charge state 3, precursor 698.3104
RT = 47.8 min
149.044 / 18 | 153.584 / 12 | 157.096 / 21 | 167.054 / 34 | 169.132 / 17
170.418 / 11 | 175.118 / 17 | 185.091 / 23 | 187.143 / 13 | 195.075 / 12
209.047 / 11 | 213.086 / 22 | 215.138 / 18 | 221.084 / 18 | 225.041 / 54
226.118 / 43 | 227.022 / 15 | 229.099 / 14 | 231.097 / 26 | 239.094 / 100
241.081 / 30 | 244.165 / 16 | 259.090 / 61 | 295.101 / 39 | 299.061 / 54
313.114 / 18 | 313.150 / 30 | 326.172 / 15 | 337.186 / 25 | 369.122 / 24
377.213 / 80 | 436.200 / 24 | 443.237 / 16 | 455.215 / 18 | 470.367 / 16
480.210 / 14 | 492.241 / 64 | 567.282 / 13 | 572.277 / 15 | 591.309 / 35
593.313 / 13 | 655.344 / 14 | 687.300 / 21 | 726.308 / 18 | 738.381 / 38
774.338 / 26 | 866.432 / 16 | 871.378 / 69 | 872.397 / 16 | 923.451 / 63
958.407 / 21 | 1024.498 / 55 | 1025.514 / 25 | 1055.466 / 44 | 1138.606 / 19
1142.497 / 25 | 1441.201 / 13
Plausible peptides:
- EGPVDPMPQSPSPSDEGGGPR (99%)
Mods: none; Formula: C86H133N25O34S; Calculated monoisotopic mass: 2091.9167 Da; Matched intensity: 19%; Bond coverage: 10 of 20; Source protein: Prokaryotic ubiquitin-like protein UBact (ubact, A0A0K2G9F6); Taxon: Nitrospira moscoviensis
Labelled peaks:
149.044 / 18 [n/a] | 153.584 / 12 [n/a] | 157.096 / 21 [n/a] | 167.054 / 34 [n/a] | 169.132 / 17 [n/a]
170.418 / 11 [n/a] | 175.118 / 17 [y1] | 185.091 / 23 [n/a] | 187.143 / 13 [n/a] | 195.075 / 12 [n/a]
209.047 / 11 [n/a] | 213.086 / 22 [n/a] | 215.138 / 18 [n/a] | 221.084 / 18 [n/a] | 225.041 / 54 [n/a]
226.118 / 43 [n/a] | 227.022 / 15 [n/a] | 229.099 / 14 [n/a] | 231.097 / 26 [n/a] | 239.094 / 100 [n/a]
241.081 / 30 [n/a] | 244.165 / 16 [n/a] | 259.090 / 61 [n/a] | 295.101 / 39 [n/a] | 299.061 / 54 [n/a]
313.114 / 18 [n/a] | 313.150 / 30 [n/a] | 326.172 / 15 [n/a] | 337.186 / 25 [n/a] | 369.122 / 24 [n/a]
377.213 / 80 [n/a] | 436.200 / 24 [y9^2+] | 443.237 / 16 [y5] | 455.215 / 18 [n/a] | 470.367 / 16 [n/a]
480.210 / 14 [b5-H2O] | 492.241 / 64 [n/a] | 567.282 / 13 [n/a] | 572.277 / 15 [y6] | 591.309 / 35 [n/a]
593.313 / 13 [n/a] | 655.344 / 14 [n/a] | 687.300 / 21 [y7] | 726.308 / 18 [b7] | 738.381 / 38 [n/a]
774.338 / 26 [y8] | 866.432 / 16 [n/a] | 871.378 / 69 [y9] | 872.397 / 16 [n/a] | 923.451 / 63 [n/a]
958.407 / 21 [y10] | 1024.498 / 55 [n/a] | 1025.514 / 25 [n/a] | 1055.466 / 44 [y11] | 1138.606 / 19 [n/a]
1142.497 / 25 [y12] | 1441.201 / 13 [n/a]

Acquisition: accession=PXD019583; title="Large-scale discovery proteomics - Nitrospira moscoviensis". The sample was taken from Nitrospira moscoviensis. Sample details: run type: fraction series; strain: M-1; genome: NZ_CP011801.1; material: cells; medium: NOB mineral salts medium with nitrite; setting: membrane bioreactor, steady state; extract: soluble protein fraction, high pH reversed-phase fractionated; fraction: high pH fraction 2. The peptides result from digestion with trypsin. The instrument used was Q Exactive.